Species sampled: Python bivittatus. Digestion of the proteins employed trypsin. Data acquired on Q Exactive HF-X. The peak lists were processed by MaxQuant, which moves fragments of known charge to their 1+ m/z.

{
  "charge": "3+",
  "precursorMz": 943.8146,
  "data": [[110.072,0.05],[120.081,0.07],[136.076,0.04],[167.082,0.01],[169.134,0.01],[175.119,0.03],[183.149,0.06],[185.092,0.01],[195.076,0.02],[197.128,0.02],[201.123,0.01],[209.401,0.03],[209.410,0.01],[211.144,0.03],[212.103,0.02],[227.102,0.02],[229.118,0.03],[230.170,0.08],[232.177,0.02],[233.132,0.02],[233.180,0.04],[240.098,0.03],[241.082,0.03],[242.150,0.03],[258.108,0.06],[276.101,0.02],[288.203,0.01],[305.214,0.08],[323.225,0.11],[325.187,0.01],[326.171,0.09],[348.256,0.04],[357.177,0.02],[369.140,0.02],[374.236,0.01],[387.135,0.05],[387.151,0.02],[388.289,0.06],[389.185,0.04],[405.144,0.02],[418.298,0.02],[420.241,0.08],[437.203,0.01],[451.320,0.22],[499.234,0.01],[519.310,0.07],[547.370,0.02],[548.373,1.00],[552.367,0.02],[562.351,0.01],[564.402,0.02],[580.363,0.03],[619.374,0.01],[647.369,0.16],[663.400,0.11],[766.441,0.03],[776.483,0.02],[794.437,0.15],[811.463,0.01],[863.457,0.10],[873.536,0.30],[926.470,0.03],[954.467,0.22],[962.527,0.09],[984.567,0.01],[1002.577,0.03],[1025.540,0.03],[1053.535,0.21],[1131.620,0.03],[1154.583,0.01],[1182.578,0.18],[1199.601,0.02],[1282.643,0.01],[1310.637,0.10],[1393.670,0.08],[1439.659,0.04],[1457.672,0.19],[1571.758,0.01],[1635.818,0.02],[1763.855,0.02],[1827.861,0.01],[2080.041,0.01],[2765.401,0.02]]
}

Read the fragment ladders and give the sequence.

A precursor at m/z 943.8146 with charge 3+ means a neutral mass of 2828.422 Da.

y ladder, starting at 19.018 for water plus a proton, read from the C-terminus:
y1 451.320: +432.302 = K(+304.21)
y2 548.373: +97.053 = P
y3 663.400: +115.027 = D
y4 776.483: +113.083 = L/I
y5 873.536: +97.053 = P
y6 1002.577: +129.041 = E
y7 1131.620: +129.043 = E
Mass difference, last y ion to MH+: 1697.81 = a gap, left open

Take a proton (1.007) as the start and read the b series from the N-terminus:
b1 420.241: +419.234 = D with the terminal +304.21
b2 519.310: +99.069 = V
b3 647.369: +128.059 = Q
b4 794.437: +147.068 = F
b5 954.467: +160.030 = C(+57.02)
b6 1053.535: +99.068 = V
b7 1182.578: +129.043 = E
b8 1310.637: +128.059 = Q
b9 1457.672: +147.035 = M(+15.99)
b ion 1827.861: +370.189 = a gap, left open

From b 1457.672, y 1131.620 and the neutral mass: 241.14 = a gap that fits L/I + Q (order open)

What the steps support is (+304.21)-DVQFC(+57.02)VEQM(+15.99){241.14}EEPLDPK(+304.21); they leave the rest open. L is written for L/I.

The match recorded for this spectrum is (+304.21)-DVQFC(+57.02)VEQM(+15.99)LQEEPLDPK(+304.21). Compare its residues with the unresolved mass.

Gap 241.14 -> LQ (241.143)
Its calculated mass is 2828.422 Da, and the precursor gives 2828.422.

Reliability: 99%
Ion assignments: 451.320 y1, 548.373 y2, 663.400 y3, 776.483 y4, 873.536 y5, 1002.577 y6, 1131.620 y7, 420.241 b1, 519.310 b2, 647.369 b3, 794.437 b4, 954.467 b5, 1053.535 b6, 1182.578 b7, 1310.637 b8, 1457.672 b9, 1827.861 b12, 984.567 y6-H2O, 1393.670 b9-CH4SO, 1439.659 b9-H2O, 1763.855 b12-CH4SO, 619.374 a3, 766.441 a4, 926.470 a5, 1025.540 a6, 1154.583 a7, 1282.643 a8, 183.149 PL-CO internal, 201.123 VE-CO internal, 211.144 PL internal, 227.102 EP internal, 229.118 VE internal, 240.098 EQ-H2O internal, 242.150 LQ internal, 258.108 EQ internal, 276.101 QM(+15.99) internal, 326.171 PLD internal, 357.177 VEQ internal, 369.140 QEE-H2O internal, 387.135 EQM(+15.99)-H2O internal, 387.151 QEE internal, 389.185 QM(+15.99)L internal, 405.144 EQM(+15.99) internal, 120.081 imm F, 305.214 intact tag